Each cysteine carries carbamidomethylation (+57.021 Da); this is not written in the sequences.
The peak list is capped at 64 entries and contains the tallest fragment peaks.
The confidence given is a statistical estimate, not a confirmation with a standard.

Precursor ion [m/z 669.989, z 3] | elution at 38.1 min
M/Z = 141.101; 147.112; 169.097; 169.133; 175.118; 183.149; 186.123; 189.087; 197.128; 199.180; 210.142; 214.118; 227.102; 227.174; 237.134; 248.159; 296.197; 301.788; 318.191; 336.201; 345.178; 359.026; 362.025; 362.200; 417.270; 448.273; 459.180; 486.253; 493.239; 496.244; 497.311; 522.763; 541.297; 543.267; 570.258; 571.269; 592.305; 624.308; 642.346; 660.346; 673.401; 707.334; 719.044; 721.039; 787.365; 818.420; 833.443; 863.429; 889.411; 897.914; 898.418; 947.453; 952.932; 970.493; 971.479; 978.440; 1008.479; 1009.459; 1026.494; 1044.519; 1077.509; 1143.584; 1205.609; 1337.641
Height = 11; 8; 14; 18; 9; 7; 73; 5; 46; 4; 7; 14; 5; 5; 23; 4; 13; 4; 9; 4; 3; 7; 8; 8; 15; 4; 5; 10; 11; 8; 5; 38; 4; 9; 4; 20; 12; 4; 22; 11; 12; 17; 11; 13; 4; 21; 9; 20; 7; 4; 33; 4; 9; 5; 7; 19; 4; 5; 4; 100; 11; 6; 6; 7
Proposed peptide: NVSNQEMKVDGVDVMNTK
Confidence: firm
Mods: none; Formula: C81H138N24O31S2; Share of listed intensity explained: 27%; Bond coverage: 12 of 17; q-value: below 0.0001; Protein's organism: Sordaria macrospora; Stretches of unproven order: S3-M7, G11-V12
Annotated peaks:
147.112  y1
186.123  a2
214.118  b2
248.159  y2
345.178  y3-NH3
362.200  y3
459.180  internal-SNQE
493.239  y4
592.305  y5
707.334  y6
863.429  y8
889.411  y16-NH3++
897.914  y16++
947.453  y17++
978.440  y9
1077.509  y10
1205.609  y11
Further peaks fit a co-eluting peptide: VPVPESAPDITSK [z=2] - b2 197.128, b3 296.197, y4 448.273, y6 660.346, y8 818.420, y11 1143.584

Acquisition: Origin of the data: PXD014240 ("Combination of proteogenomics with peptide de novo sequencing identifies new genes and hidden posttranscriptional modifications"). The sample material stems from Sordaria macrospora. The peptides result from digestion with trypsin.